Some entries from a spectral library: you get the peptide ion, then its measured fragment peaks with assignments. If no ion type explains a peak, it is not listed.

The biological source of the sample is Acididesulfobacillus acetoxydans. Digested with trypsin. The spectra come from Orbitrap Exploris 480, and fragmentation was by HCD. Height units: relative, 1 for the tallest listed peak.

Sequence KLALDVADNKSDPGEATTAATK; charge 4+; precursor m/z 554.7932
102.055,0.09 imm. E
129.103,1.00 y1-H2O
130.087,0.04 y1-NH3
147.113,0.06 y1
248.163,0.05 y2
319.199,0.04 y3
390.238,0.14 y4
491.285,0.09 y5
541.338,0.10 b5
592.333,0.14 y6
635.840,0.14 b12++
640.407,0.09 b6
645.364,0.03 y7-H2O
663.372,0.11 y7
712.877,0.12 b14++
777.397,0.10 b15++
792.416,0.03 y8
P(correct): 99%

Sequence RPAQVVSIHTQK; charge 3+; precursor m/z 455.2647
101.072,0.09 imm. Q
110.072,0.26 imm. H
112.088,0.07 imm. R-NH3
129.103,0.28 y1-H2O
130.087,0.11 y1-NH3
147.114,0.17 y1
227.135,0.21 b4++
254.164,0.15 b2
257.143,0.06 y4++
276.668,0.06 b5++
325.202,0.13 b3
357.203,0.07 y6++
369.718,0.06 b7++
376.222,0.18 y3
453.259,1.00 b4
495.277,0.13 y4-H2O
496.262,0.06 y4-NH3
513.281,0.32 y4
524.331,0.30 a5
536.314,0.06 b10-H2O++
552.329,0.93 b5
623.407,0.08 a6
626.373,0.09 y5
651.405,0.09 b6
695.394,0.08 y6-H2O
713.396,0.77 y6
738.440,0.13 b7
812.466,0.28 y7
P(correct): 90%